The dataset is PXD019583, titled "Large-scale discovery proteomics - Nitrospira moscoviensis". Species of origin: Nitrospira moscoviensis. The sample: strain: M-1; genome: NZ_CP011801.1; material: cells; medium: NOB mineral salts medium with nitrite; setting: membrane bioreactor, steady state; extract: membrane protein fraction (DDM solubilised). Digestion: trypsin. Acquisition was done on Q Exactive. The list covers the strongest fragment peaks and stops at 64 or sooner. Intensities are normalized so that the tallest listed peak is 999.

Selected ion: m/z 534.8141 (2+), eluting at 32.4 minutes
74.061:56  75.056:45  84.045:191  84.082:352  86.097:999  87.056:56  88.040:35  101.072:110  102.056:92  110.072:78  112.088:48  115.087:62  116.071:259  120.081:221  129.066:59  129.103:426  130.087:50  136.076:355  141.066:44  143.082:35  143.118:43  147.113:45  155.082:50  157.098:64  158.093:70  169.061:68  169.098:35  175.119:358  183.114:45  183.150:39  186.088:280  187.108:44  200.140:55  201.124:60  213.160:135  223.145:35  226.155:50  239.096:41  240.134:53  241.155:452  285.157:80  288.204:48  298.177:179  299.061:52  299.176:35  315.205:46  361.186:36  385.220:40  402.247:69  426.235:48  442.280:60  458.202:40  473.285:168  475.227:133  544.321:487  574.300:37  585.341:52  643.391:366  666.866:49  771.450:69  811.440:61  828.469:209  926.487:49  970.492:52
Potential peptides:
1. [Formyl]-LVGQVAANLR (strong, 85%)
Modifications: formylation on the N-terminus
Chemical formula: C46H81N15O14
Theoretical neutral mass: 1067.6087 Da
Precursor error: +4.6 ppm
Bonds covered: 8 of 9
Peak annotations: imm(L/I) (86.097); y5 (544.321); b2 (241.155); internal VG-CO (129.103); y6 (643.391); y1 (175.119); internal GQ (186.088); y8 (828.469); imm(Q-NH3) (84.045); b3 (298.177); y4 (473.285); a2 (213.160); imm(Q) (101.072); internal VGQ (285.157); y1-NH3 (158.093); y7 (771.450); y3 (402.247); internal VG (157.098); internal AA-CO (115.087); y8-NH3 (811.440); imm(N) (87.056); y2 (288.204); b4 (426.235); imm(R-NH3) (112.088); y3-NH3 (385.220); internal AA (143.082); b2-H2O (223.145)